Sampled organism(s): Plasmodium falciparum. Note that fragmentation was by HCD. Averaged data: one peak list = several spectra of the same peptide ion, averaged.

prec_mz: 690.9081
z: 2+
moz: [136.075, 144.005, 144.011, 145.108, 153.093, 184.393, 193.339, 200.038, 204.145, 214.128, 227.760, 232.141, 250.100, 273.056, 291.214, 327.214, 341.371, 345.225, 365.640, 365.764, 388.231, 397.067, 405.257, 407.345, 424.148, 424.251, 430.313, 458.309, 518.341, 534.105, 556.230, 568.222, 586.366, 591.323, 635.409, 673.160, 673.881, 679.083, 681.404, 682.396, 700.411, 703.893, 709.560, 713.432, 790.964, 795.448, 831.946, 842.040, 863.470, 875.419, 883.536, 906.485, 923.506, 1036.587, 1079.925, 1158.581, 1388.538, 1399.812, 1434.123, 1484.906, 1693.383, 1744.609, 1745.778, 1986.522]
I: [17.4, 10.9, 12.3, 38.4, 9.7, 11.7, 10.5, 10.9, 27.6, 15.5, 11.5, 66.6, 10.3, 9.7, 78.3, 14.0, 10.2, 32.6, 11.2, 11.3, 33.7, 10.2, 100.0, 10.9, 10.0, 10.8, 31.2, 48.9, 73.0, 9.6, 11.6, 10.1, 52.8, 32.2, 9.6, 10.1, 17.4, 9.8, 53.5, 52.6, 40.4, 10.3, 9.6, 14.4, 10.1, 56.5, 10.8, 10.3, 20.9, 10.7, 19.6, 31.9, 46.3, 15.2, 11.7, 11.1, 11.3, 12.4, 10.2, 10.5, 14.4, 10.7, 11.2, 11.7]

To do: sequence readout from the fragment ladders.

Precursor m/z = 690.9081, charge = 2+, neutral mass = 1379.802 Da.

y ions, from the C-terminus, starting at water plus a proton (19.018):
y1 291.214: +272.196 = K(+144.10)
y2 405.257: +114.043 = N
y3 518.341: +113.084 = L/I
y4 681.404: +163.063 = Y
y5 795.448: +114.044 = N
y6 923.506: +128.058 = Q
y7 1036.587: +113.081 = L/I
Gap from the last y ion to MH+: 344.22 = a gap, perhaps L/I + S, or T + V, after taking off the terminal +144.10

With a proton (1.007) as the starting point, the b ladder from the N-terminus reads:
b1 232.141: +231.134 = S with the terminal +144.10
b2 345.225: +113.084 = L/I
b3 458.309: +113.084 = L/I
b4 586.366: +128.057 = Q
b5 700.411: +114.045 = N
b6 863.470: +163.059 = Y
From the end of the b ladder to the whole peptide (MH+, less water): 499.33 = a stretch that the mass alone does not identify

Answer: the peptide is [+144.1021]-SIIQNYLNK[+144.1021], with calculated mass 1379.802 Da. The mass differences alone cannot distinguish L from I.

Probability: 99%
Ion assignments: {"y2": 405.257, "y1": 291.214, "y3": 518.341, "b1": 232.141, "y5": 795.448, "y4": 681.404, "b4": 586.366, "parent-NH3 2+": 682.396, "b3": 458.309, "y6": 923.506, "b5": 700.411, "whole tag": 145.108, "y2-NH3": 388.231, "b2": 345.225, "y6-NH3": 906.485, "a3": 430.313, "a1": 204.145, "b6": 863.470, "immonium Y": 136.075, "y7": 1036.587, "b2-H2O": 327.214}